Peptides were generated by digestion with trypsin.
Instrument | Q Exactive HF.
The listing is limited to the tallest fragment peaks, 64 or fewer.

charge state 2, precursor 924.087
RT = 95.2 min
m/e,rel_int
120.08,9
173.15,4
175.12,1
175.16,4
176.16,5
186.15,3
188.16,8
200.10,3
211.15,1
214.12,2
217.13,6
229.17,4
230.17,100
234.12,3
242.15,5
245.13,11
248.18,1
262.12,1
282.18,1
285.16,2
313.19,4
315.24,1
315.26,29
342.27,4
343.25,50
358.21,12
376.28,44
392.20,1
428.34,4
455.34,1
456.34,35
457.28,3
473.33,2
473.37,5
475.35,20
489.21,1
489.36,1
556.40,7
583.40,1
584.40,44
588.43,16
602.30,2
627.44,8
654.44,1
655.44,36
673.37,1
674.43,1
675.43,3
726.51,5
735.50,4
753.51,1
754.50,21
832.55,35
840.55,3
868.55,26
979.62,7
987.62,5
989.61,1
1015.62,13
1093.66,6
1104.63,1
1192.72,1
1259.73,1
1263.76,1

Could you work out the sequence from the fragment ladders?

Precursor at m/z 924.087 and 2+, hence neutral mass 1846.159 Da.

Start at 19.018 (water plus a proton) and follow the y series from the C-terminus:
y1 376.28: +357.26 = K(+229.16)
y2 475.35: +99.07 = V
y3 588.43: +113.08 = L/I
y4 735.50: +147.07 = F
y5 832.55: +97.05 = P
y6 979.62: +147.07 = F
y7 1093.66: +114.04 = N
y8 1192.72: +99.06 = V
y9 1263.76: +71.04 = A
Between the last y ion and the whole peptide (MH+): 583.41 = an unassigned stretch

The b-ion series, read from the N-terminus, with a start of 1.007 (one proton):
b1 343.25: +342.24 = L/I with the terminal +229.16
b2 456.34: +113.09 = L/I
b3 584.40: +128.06 = Q
b4 655.44: +71.04 = A
b5 754.50: +99.06 = V
b6 868.55: +114.05 = N
b7 1015.62: +147.07 = F
b9 1259.73: +244.11 = a gap (could be F + P, or L/I + M, in either order)
From: last b ion; to: whole peptide (MH+ - H2O); difference: 569.43 = an unassigned stretch

Matched to [TMT6plex]-ILQAVNFPFLVK[TMT6plex], 1846.149 Da calc. Telling L from I takes more than these masses.

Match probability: 99%
Fragment matches: 230.17 (intact tag), 343.25 (b1), 376.28 (y1), 584.40 (b3), 655.44 (b4), 832.55 (y5), 456.34 (b2), 315.26 (a1), 868.55 (b6), 754.50 (b5), 475.35 (y2), 588.43 (y3), 1015.62 (b7), 358.21 (PFL internal), 245.13 (FP internal), 120.08 (immonium F), 627.44 (a4), 556.40 (a3), 979.62 (y6), 1093.66 (y7), 217.13 (FP-CO internal), 987.62 (a7), 726.51 (a5), 242.15 (LQ internal), 428.34 (a2), 735.50 (y4), 313.19 (LQA internal), 234.12 (NF-CO internal), 840.55 (a6), 457.28 (PFLV internal), 200.10 (QA internal), 214.12 (VN internal), 285.16 (AVN internal), 1192.72 (y8), 392.20 (FPF internal), 1263.76 (y9), 262.12 (NF internal), 1259.73 (b9)